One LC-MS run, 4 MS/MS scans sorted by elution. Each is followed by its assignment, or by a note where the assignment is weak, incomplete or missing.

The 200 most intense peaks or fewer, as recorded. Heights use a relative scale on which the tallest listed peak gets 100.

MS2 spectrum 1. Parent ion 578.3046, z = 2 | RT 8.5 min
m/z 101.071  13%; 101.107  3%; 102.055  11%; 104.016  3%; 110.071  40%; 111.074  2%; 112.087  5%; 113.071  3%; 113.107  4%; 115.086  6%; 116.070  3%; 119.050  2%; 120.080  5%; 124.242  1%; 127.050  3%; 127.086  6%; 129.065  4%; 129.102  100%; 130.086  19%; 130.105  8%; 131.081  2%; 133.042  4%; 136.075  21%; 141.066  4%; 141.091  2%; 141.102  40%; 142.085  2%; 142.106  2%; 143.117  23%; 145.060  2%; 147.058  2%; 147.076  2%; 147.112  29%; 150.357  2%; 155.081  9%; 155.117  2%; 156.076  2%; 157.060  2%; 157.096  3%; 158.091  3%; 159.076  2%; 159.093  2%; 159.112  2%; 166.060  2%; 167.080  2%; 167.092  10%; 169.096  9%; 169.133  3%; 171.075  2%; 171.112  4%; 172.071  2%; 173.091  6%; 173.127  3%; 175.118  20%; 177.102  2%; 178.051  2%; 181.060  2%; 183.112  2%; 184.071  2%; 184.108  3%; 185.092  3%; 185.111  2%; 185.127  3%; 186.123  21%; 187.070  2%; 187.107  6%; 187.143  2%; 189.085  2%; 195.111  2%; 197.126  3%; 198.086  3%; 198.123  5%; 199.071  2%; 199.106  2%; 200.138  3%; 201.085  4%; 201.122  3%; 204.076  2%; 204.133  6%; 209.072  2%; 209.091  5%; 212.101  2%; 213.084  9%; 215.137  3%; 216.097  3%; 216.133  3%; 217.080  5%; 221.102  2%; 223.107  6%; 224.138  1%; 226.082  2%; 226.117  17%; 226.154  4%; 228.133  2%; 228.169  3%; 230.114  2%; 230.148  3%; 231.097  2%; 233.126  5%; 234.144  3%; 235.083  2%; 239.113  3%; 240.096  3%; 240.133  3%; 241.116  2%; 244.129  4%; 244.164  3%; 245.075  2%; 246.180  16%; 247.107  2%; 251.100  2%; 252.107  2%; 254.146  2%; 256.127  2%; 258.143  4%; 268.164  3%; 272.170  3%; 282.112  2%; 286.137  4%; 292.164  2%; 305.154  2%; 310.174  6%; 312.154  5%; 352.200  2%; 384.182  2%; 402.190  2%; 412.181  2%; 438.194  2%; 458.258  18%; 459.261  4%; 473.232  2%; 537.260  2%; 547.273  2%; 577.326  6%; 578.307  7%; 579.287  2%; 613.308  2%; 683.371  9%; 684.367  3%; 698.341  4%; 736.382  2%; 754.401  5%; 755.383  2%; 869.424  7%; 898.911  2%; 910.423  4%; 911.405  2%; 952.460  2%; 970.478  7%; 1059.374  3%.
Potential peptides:
* K(cam)TDAPQPDVK	possible
* (cam)-KTDAPQPDVK	unlikely
Peak labels under the best match: 101.071 immonium Q | 101.107 immonium K | 129.102 y(1)-H2O | 130.086 y(1)-NH3 | 130.105 y(1)-H2O iso1 | 147.112 y(1) | 228.169 y(2)-H2O | 246.180 y(2) | 384.182 b(3)-H2O | 402.190 b(3) | 458.258 y(4) | 459.261 y(4) iso1 | 473.232 b(4) | 683.371 y(6) | 698.341 b(6) | 754.401 y(7) | 869.424 y(8) | 910.423 b(8) | 952.460 y(9)-H2O | 970.478 y(9)

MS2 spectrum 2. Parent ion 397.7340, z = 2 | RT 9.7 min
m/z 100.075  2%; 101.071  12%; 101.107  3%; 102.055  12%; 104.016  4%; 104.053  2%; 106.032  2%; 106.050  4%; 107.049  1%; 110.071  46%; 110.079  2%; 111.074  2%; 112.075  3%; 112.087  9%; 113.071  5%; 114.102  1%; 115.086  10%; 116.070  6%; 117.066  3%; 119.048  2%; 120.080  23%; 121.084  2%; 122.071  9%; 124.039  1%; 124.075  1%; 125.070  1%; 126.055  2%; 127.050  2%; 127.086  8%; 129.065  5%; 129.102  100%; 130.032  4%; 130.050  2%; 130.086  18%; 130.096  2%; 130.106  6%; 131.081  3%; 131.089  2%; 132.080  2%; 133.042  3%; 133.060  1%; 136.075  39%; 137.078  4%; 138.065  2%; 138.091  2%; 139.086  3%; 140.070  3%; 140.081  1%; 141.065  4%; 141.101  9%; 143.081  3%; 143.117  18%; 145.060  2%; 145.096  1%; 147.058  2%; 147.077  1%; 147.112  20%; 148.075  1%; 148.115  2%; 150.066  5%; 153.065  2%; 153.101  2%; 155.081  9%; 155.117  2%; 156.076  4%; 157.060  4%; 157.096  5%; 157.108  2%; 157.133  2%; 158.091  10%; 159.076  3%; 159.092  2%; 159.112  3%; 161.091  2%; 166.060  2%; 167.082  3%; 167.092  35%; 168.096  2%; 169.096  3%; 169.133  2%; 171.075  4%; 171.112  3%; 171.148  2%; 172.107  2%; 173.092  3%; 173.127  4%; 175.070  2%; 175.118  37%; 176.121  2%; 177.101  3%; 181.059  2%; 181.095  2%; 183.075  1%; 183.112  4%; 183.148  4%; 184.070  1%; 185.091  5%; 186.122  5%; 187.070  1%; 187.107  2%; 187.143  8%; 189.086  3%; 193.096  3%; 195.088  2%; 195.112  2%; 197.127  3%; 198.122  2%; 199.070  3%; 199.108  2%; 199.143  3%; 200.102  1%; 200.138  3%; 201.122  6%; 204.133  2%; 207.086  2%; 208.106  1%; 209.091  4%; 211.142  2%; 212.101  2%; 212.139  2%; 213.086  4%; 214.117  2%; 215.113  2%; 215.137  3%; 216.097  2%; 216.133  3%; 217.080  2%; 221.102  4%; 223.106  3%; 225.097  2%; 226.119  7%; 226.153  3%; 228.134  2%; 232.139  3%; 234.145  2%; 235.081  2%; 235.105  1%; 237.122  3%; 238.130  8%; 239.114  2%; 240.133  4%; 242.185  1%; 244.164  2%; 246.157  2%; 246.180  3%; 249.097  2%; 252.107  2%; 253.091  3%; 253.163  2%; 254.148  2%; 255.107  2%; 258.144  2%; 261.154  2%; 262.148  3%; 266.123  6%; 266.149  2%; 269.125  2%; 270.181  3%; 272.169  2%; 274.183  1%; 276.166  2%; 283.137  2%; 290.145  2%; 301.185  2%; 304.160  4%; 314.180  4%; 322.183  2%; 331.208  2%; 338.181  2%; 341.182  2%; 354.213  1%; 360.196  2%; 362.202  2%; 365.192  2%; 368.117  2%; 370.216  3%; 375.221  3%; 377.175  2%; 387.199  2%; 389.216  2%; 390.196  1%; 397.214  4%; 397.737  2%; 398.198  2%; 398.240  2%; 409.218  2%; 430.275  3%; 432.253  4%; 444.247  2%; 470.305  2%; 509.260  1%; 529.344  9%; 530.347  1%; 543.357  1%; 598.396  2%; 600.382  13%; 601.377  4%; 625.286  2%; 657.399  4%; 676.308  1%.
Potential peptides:
* (cam)-HAVVVGR	possible
* H(cam)AVVVGR	unlikely
Peak labels under the best match: 110.071 immonium H | 111.074 immonium H iso1 | 112.087 immonium R-NH3 | 157.108 y(1)-H2O | 158.091 y(1)-NH3 | 167.092 a(1) | 168.096 a(1) iso1 | 175.118 y(1) | 176.121 y(1) iso1 | 195.088 b(1) | 215.113 y(2)-NH3 | 232.139 y(2) | 238.130 a(2) | 266.123 b(2) | 270.181 internal AVV | 314.180 y(3)-NH3 | 331.208 y(3) | 365.192 b(3) | 389.216 precursor-NH3++ | 430.275 y(4) | 529.344 y(5) | 530.347 y(5) iso1 | 600.382 y(6)

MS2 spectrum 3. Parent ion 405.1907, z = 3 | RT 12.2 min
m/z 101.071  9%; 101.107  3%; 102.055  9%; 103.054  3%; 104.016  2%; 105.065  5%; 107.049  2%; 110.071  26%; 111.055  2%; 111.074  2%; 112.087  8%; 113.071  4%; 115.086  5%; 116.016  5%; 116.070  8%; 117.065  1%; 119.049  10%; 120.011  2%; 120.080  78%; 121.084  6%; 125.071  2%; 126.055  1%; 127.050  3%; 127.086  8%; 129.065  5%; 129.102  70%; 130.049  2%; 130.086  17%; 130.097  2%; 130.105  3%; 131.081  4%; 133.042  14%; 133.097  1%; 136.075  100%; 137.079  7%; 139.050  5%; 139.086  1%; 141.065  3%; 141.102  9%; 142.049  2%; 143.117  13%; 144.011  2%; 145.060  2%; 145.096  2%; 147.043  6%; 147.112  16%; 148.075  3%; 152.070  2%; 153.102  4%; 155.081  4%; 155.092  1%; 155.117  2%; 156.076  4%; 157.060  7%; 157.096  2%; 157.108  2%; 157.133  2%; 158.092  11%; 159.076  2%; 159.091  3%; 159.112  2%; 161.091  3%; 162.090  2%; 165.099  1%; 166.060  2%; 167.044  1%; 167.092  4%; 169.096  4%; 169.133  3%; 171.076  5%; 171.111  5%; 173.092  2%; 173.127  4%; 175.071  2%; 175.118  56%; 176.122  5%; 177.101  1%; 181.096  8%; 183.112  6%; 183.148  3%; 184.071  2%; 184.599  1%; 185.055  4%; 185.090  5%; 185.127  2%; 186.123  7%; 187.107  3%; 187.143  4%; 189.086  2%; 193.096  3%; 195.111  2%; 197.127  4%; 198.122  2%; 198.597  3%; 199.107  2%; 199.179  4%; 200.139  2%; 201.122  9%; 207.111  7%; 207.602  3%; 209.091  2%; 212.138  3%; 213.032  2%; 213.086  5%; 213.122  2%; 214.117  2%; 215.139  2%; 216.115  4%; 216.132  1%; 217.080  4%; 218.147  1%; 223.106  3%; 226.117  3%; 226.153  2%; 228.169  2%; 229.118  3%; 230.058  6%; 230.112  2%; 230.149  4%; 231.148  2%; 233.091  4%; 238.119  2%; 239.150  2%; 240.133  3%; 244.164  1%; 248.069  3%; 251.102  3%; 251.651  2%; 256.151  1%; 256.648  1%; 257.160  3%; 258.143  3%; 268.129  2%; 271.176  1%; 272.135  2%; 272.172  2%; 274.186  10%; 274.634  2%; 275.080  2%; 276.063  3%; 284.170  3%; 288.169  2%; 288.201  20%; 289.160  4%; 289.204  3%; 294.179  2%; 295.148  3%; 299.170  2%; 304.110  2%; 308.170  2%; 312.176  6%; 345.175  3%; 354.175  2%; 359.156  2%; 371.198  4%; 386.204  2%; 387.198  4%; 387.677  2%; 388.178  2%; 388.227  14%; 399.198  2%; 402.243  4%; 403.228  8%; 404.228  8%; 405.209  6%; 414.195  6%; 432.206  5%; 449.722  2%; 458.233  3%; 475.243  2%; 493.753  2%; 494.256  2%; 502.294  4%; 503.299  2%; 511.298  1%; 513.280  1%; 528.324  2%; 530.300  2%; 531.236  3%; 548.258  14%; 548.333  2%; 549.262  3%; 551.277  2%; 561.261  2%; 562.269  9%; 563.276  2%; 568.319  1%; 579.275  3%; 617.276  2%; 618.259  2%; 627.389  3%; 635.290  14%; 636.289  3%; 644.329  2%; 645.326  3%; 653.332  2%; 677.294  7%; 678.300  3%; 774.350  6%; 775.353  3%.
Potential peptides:
* KTDSFSC(cam)NVR	confident
Peak labels: 101.107 a(1) | 112.087 immonium R-NH3 | 120.080 immonium F | 121.084 immonium F iso1 | 133.042 immonium C(cam) | 157.108 y(1)-H2O | 158.092 y(1)-NH3 | 173.092 b(3)++ | 175.118 y(1) | 176.122 y(1) iso1 | 207.602 b(4)-H2O++ | 212.138 b(2)-H2O | 213.122 b(2)-NH3 | 230.149 b(2) | 257.160 y(2)-NH3 | 274.186 y(2) | 274.634 y(4)++ | 304.110 internal TDS | 345.175 b(3) | 371.198 y(3)-NH3 | 388.227 y(3) | 414.195 b(4)-H2O | 432.206 b(4) | 531.236 y(4)-NH3 | 548.258 y(4) | 549.262 y(4) iso1 | 551.277 a(5) | 561.261 b(5)-H2O | 579.275 b(5) | 617.276 y(5)-H2O | 618.259 y(5)-NH3 | 635.290 y(5) | 636.289 y(5) iso1

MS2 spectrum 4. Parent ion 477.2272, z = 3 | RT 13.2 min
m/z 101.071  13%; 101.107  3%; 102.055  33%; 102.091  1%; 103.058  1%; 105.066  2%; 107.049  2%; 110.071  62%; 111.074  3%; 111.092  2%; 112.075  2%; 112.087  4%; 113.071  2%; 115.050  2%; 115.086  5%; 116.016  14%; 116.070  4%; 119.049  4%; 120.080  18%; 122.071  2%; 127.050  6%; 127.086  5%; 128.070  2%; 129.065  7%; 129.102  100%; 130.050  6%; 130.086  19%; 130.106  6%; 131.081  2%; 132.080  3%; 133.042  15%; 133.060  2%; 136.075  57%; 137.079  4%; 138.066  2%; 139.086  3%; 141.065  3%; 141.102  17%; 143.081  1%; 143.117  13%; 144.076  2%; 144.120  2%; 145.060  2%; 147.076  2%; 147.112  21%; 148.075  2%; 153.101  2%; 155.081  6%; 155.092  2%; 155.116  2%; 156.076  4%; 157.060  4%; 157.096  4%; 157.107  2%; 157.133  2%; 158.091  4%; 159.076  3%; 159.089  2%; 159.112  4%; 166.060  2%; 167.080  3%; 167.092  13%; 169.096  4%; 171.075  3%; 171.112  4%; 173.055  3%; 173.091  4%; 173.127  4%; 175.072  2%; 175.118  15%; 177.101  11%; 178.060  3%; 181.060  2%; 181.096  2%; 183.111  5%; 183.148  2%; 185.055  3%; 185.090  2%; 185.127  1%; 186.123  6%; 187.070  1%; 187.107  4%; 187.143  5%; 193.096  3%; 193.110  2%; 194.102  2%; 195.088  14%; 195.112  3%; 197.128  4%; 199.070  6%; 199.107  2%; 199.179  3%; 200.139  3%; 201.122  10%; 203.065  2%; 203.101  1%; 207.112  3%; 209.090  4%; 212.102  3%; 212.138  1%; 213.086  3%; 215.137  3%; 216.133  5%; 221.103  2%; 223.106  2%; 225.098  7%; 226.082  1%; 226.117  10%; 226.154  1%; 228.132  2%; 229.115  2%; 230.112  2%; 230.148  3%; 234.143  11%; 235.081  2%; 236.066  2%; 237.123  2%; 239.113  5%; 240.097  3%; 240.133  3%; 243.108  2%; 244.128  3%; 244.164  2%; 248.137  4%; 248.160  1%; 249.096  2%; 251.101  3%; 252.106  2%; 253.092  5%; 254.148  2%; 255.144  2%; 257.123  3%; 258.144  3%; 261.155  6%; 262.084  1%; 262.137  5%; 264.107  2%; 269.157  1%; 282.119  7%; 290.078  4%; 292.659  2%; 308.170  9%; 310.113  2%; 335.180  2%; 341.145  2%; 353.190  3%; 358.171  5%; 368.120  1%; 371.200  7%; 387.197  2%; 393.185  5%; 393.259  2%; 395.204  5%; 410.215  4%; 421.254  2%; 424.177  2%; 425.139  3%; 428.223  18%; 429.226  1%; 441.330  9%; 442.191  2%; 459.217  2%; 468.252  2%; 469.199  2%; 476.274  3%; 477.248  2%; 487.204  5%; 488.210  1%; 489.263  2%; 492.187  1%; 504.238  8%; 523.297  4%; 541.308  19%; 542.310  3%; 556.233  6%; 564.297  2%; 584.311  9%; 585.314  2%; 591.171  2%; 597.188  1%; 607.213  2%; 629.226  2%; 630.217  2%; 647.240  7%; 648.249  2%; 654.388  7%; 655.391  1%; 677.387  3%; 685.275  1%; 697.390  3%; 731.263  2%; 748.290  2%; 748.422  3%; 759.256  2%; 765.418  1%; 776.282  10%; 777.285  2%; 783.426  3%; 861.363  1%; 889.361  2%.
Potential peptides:
* (cam)-KGDEC(cam)ELLGHSK	possible
* KGD(cam)EC(cam)ELLGHSK	unlikely
* K(cam)GDEC(cam)ELLGHSK	unlikely
Peak labels under the best match: 101.107 immonium K | 102.055 immonium E | 103.058 immonium E iso1 | 110.071 immonium H | 111.074 immonium H iso1 | 113.071 b(2)-H2O++ | 129.102 y(1)-H2O | 130.086 y(1)-NH3 | 130.106 y(1)-H2O iso1 | 133.042 immonium C(cam) | 147.112 y(1) | 171.075 b(3)-NH3++ | 177.101 y(3)-H2O++ | 186.123 b(1) | 216.133 y(2)-H2O | 226.117 b(2)-NH3 | 234.143 y(2) | 264.107 internal GHS-H2O | 282.119 internal GHS | 308.170 internal LGH | 341.145 b(3)-NH3 | 353.190 y(3)-H2O | 358.171 b(3) | 371.200 y(3) | 395.204 internal LGHS | 410.215 y(4)-H2O | 421.254 internal LLGH | 428.223 y(4) | 429.226 y(4) iso1 | 469.199 b(4)-H2O | 523.297 y(5)-H2O | 541.308 y(5) | 542.310 y(5) iso1 | 629.226 b(5)-H2O | 630.217 b(5)-NH3 | 647.240 b(5) | 648.249 b(5) iso1 | 654.388 y(6) | 655.391 y(6) iso1 | 748.290 a(6) | 759.256 b(6)-NH3 | 765.418 y(7)-H2O | 776.282 b(6) | 777.285 b(6) iso1 | 783.426 y(7) | 889.361 b(7)

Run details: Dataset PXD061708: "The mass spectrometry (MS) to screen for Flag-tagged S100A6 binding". This sample is of Homo sapiens origin. The study looks for proteins that bind S100A6, to find regulatory factors linked to S100A6 in Hutchinson-Gilford progeria syndrome (HGPS) senescence. Flag-tagged S100A6 was expressed in HEK-293T cells and immunoprecipitated with anti-Flag. The pull-down was compared with a Flag-only control by LC-MS/MS. Sample conditions: strain: HEK-293T; material: cell lysate; treatment: anti-Flag pull-down of Flag-S100A6; genotype: overexpression of Flag-S100A6; extract: anti-Flag immunoprecipitate, SDS-PAGE gel band. The enzyme used for digestion was trypsin. Fragment spectra were generated by HCD and measured on Q Exactive.